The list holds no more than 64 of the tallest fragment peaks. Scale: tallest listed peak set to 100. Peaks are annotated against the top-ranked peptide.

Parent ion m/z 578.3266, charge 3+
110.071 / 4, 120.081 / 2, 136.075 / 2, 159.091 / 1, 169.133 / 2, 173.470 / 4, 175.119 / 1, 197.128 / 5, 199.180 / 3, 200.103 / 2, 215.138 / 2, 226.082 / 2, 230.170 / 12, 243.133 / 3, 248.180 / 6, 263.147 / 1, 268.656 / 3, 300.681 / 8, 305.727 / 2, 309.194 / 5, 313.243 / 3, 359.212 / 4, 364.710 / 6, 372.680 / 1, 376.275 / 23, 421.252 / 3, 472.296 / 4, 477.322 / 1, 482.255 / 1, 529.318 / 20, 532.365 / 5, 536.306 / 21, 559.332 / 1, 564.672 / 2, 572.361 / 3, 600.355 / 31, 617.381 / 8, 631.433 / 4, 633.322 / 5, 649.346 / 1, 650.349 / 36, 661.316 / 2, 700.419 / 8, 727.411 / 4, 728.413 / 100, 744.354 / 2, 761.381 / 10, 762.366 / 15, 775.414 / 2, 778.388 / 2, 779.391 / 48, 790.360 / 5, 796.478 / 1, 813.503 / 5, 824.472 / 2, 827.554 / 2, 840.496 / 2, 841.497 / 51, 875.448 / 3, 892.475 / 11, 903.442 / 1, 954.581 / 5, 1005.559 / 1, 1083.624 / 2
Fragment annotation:
- 376.275: y1 +K[+229.1629]
- 536.306: y2 +C[+57.0215]
- 268.656: y2²⁺
- 650.349: y3 +N
- 779.391: y4 +E
- 892.475: y5 +I
- 1005.559: y6 +L
- 359.212: b1 +[+229.1629]-E
- 472.296: b2 +L
- 529.318: b3 +G
- 600.355: b4 +A
- 728.413: b5 +Q
- 841.497: b6 +L
- 954.581: b7 +I
- 1083.624: b8 +E
- 633.322: y3-NH3
- 761.381: y4-H2O
- 762.366: y4-NH3
- 875.448: y5-NH3
- 824.472: b6-NH3
- 572.361: a4
- 700.419: a5
- 813.503: a6
- 200.103: internal-AQ
- 215.138: internal-IE-CO
- 243.133: internal-IE
- 230.170: cleaved tag
Peptide: [+229.1629]-ELGAQLIENC[+57.0215]K[+229.1629]
ID confidence: secure, 99%
Modifications: a TMT 6/10/11-plex tag on the N-terminus, carbamidomethylation on C10 and a TMT 6/10/11-plex tag on K11; Monoisotopic mass: 1731.9595 Da; Precursor mass error: -0.9 ppm; Share of listed intensity explained: 80%; Backbone bonds with an ion: 10 of 10; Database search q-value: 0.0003; Protein: Fatty acid synthase subunit alpha (CTHT_0037740, G0S866); Location: 468-478; Precursor neutral mass: 1731.958 Da

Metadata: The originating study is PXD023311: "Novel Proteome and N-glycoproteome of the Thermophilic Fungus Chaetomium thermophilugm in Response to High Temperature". Organism(s): Thermochaetoides thermophila. Conditions of this sample: strain: CGMCC 3.17990; material: mycelium; medium: CCM medium; time: 3 days growth; temperature: 30, 50 and 55 °C mixed in one TMT set; fraction: 18. The protease here was trypsin. The spectra come from Q Exactive Plus, and fragmentation was by HCD.